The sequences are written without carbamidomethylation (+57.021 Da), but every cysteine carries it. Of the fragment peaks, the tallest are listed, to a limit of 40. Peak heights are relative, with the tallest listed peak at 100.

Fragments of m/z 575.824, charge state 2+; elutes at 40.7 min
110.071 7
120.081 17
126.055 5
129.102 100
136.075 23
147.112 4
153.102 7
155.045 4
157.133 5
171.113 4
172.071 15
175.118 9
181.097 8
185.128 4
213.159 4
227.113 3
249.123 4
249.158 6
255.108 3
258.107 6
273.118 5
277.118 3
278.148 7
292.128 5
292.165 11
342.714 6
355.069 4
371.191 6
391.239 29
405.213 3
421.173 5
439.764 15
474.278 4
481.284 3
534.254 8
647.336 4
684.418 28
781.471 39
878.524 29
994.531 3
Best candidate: GNTPPPLWIR
Match confidence: confident
Also possible: none
Share of listed intensity explained: 44%
Cleavages seen: 6 of 9
Neutral mass: 1149.633 Da
Stretches of unproven order: G1-N2, P6-L7, W8-I9
Annotated peaks: 175.118: y1 | 474.278: y3 | 684.418: y5 | 342.714: y5 2+ | 781.471: y6 | 391.239: y6 2+ | 878.524: y7 | 439.764: y7 2+ | 172.071: b2 | 273.118: b3 | 481.284: y8-H2O 2+ | 155.045: b2-NH3 | 255.108: b3-H2O | 292.165: int PPP

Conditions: Cleavage enzyme: trypsin. MS/MS on Q Exactive, fragmentation by HCD.